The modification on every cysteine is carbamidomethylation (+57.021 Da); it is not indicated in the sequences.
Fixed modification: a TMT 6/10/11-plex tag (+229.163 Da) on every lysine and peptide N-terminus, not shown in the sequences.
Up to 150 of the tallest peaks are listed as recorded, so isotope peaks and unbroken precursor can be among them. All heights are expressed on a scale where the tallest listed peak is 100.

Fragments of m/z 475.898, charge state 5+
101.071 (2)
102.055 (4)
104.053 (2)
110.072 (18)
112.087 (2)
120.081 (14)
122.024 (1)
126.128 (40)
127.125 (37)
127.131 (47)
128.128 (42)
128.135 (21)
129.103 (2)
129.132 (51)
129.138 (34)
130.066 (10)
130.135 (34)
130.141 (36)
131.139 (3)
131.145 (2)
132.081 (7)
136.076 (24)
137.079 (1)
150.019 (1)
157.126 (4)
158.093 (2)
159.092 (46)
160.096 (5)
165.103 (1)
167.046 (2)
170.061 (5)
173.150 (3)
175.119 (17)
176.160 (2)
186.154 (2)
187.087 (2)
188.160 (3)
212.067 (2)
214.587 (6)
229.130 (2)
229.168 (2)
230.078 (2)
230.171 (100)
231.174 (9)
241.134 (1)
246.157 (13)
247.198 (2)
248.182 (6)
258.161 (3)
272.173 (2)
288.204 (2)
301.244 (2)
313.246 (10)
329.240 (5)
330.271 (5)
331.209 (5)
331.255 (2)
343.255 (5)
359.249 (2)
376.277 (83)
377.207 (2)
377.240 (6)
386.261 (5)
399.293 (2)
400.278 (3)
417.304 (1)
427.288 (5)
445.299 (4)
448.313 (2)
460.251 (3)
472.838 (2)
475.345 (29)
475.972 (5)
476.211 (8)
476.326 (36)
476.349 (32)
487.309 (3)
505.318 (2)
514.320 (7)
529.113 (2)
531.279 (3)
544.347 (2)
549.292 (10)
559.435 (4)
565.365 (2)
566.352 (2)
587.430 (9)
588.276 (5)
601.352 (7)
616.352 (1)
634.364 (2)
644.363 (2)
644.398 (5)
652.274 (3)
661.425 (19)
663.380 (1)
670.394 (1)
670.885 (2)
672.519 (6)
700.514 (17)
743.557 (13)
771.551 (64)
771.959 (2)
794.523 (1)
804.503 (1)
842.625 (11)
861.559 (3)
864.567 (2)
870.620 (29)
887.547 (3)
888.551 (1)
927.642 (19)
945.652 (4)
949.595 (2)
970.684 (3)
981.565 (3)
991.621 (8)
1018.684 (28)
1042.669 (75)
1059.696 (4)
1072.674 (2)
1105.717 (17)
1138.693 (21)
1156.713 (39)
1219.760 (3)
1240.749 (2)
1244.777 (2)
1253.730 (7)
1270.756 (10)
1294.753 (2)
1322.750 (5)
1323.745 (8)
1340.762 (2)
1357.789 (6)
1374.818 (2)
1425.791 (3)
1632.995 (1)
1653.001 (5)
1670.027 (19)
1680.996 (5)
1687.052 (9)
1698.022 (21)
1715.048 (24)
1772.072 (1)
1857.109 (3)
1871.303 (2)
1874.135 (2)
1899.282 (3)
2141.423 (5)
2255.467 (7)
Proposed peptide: KLAVGDNNSKWVK
Estimated confidence: almost certain
PTMs: only the fixed ones
Bond coverage: 11 of 12
Source protein: Ras GTPase-activating-like protein IQGAP1 (IQGAP1, P46940)
Location: 675-687
Order taken from the database: W11-V12
Peak identities:
230.171	cleaved tag
376.277	y1
1042.669	b6
771.551	b3
129.132	reporter
127.131	reporter
159.092	Imm-W
128.128	reporter
126.128	reporter
1156.713	b7
127.125	reporter
130.141	reporter
130.135	reporter
129.138	reporter
870.620	b4
1018.684	y4
1715.048	b10
128.135	reporter
1698.022	b10-NH3
1138.693	b7-H2O
927.642	b5
661.425	y3
700.514	b2
1105.717	y5
743.557	a3
842.625	a4
1270.756	b8
587.430	b1
231.174	cleaved tag M+1
1687.052	a10
1253.730	b8-NH3
672.519	a2
1357.789	b9
644.398	y3-NH3
160.096	Imm-W M+1
427.288	int SK-H2O
559.435	a1
445.299	int SK
1219.760	y6
131.139	reporter
1340.762	b9-NH3
359.249	y1-NH3
544.347	int KW
131.145	reporter
670.885	b9-NH3^2
230.078	int DN
670.394	b9-H2O^2
417.304	int SK-CO

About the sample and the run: Source species: Homo sapiens. The protease used was trypsin. Acquisition was done on Q Exactive HF-X. Peaks come from MaxQuant's processed lists, in which most multiply charged fragments are given as 1+.